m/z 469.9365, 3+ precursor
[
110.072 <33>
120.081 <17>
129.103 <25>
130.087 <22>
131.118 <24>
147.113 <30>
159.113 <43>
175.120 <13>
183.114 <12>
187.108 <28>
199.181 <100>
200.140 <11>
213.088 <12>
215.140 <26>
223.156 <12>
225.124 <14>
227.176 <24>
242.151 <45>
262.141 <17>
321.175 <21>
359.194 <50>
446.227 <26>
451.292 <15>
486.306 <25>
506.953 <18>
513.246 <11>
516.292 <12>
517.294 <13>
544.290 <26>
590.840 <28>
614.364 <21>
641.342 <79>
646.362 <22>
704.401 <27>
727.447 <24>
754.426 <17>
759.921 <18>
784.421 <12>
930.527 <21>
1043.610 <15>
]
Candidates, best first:
* LELSTHIQPITR - good
Modified residues: none
Molecular formula: C62H106N18O19
Matched intensity: 18%
Backbone bonds with an ion: 4 of 11
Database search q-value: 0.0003
Taxon: Drosophila melanogaster
Observed mass: 1406.788 Da
Assigned peaks:
  175.120 y1
  486.306 y4
  614.364 y5
  727.447 y6
  225.124 b2-H2O
  215.140 a2
  704.401 parent++
  110.072 Imm-H

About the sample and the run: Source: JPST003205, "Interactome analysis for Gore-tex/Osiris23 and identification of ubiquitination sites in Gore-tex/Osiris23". The sample comes from Drosophila melanogaster. The sample: strain: Schneider 2 (S2) cells; material: cultured cells; medium: Sf-900II serum-free medium. Proteins were cut into peptides with trypsin.